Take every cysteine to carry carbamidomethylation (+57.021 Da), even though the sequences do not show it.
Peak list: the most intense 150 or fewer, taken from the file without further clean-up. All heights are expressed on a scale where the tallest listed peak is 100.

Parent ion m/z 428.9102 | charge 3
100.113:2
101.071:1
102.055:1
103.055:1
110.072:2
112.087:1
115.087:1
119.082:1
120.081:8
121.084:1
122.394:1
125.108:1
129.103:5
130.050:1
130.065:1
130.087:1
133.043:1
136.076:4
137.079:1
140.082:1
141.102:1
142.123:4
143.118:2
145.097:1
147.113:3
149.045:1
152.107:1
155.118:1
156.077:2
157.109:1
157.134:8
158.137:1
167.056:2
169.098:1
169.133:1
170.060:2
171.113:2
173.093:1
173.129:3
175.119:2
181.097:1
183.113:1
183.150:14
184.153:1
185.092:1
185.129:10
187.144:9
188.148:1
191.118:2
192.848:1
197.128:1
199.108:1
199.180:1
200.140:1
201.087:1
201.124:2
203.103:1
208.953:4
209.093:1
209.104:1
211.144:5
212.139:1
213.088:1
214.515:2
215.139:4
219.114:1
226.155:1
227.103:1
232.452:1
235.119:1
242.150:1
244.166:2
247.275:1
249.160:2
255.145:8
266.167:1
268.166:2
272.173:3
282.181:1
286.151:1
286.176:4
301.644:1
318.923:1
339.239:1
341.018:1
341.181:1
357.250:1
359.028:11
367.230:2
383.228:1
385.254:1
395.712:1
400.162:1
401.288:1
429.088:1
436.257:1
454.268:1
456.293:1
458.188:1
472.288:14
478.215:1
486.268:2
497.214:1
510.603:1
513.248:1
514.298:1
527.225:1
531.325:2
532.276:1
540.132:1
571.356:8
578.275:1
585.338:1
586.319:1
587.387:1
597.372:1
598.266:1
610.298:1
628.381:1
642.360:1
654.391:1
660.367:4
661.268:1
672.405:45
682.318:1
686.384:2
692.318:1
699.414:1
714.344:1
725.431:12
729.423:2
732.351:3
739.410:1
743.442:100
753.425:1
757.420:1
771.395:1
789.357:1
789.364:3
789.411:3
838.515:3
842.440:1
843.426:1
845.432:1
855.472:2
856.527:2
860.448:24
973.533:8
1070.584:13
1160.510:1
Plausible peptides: {"ITPIAEEIRDK": "99%"}
Protein match: Apolipoprotein A-I L homeolog precursor (apoa1.L, Q7ZYS5)
Species: Xenopus laevis
Observed mass: 1283.709 Da
Order taken from the database: I8-D10
Peak annotations: immonium E at 102.055 | immonium R-NH3 at 112.087 | y1-H2O at 129.103 | y1-NH3 at 130.087 | y1 at 147.113 | a2 at 187.144 | a2 iso1 at 188.148 | b2-H2O at 197.128 | b2 at 215.139 | y4++ at 266.167 | y4-NH3 at 514.298 | y4 at 531.325 | y10++ at 586.319 | y5-H2O at 642.360 | y5 at 660.367 | y6-H2O at 771.395 | y6 at 789.411 | y7-H2O at 842.440 | y7-NH3 at 843.426 | y7 at 860.448 | y8 at 973.533 | y9 at 1070.584

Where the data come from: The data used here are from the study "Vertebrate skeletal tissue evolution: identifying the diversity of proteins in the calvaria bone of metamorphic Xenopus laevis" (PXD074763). The sample was prepared from Xenopus laevis. Experimental condition: material: calvaria bone (frontoparietal); time: stage NF60 (metamorphic tadpole). Proteins were digested with trypsin. Measurements were performed with Q Exactive HF-X as the instrument. Processing: isotope clusters collapsed and converted to charge 1; other peaks left as measured.